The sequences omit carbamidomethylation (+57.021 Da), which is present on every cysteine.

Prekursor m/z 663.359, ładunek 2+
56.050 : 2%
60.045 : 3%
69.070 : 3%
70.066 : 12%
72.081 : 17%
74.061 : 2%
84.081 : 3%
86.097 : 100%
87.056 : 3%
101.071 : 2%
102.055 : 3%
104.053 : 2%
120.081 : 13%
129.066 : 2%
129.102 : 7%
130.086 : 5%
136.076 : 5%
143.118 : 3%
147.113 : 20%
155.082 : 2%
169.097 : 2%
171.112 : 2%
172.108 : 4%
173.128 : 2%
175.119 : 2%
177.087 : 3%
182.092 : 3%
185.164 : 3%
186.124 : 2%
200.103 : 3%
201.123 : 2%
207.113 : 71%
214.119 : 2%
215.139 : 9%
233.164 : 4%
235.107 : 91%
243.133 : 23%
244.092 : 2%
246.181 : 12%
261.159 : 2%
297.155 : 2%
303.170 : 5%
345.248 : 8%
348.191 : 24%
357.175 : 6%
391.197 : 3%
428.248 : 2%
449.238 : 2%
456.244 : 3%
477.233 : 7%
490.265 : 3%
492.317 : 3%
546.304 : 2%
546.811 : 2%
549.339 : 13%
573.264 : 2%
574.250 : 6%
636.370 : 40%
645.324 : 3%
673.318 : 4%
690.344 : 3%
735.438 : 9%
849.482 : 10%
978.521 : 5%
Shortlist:
1. SFIENVSGFVVK [very strong, 99%]
Modifications: none | Calculated mass: 1324.7027 Da | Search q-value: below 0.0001 | Taxon: Cryptococcus neoformans | Precursor neutral mass: 1324.703 Da | Residues whose order the peaks leave open: S1-F2
Matched peaks: 60.045: a1+ | 72.081: imm. V | 84.081: imm. K-NH3 | 86.097: imm. L/I | 87.056: imm. N | 102.055: imm. E | 120.081: imm. F | 129.102: y1-H2O+ | 130.086: y1-NH3+ | 147.113: y1+ | 186.124: NV-CO internal | 207.113: a2+ | 214.119: NV internal | 215.139: IE-CO internal | 233.164: FI-CO internal | 235.107: b2+ | 243.133: IE internal | 244.092: EN internal | 246.181: y2+ | 261.159: FI internal | 345.248: y3+ | 348.191: b3+ | 357.175: IEN internal | 391.197: VSGF internal | 449.238: a4+ | 456.244: IENV internal | 477.233: b4+ | 492.317: y4+ | 546.304: y10++ | 546.811: y10++ M+1 | 549.339: y5+ | 573.264: b5-H2O+ | 574.250: b5-NH3+ | 636.370: y6+ | 673.318: b6-NH3+ | 690.344: b6+ | 735.438: y7+ | 849.482: y8+ | 978.521: y9+

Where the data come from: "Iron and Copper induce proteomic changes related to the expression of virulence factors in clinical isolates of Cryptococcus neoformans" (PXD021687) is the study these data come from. The material is from Cryptococcus neoformans VNI. Sample conditions: strain: clinical isolate 2807 (VNI); material: cytoplasmic protein extract of yeast cells; medium: minimal medium. The peptides result from digestion with trypsin. Mass spectrometer used: Q Exactive HF.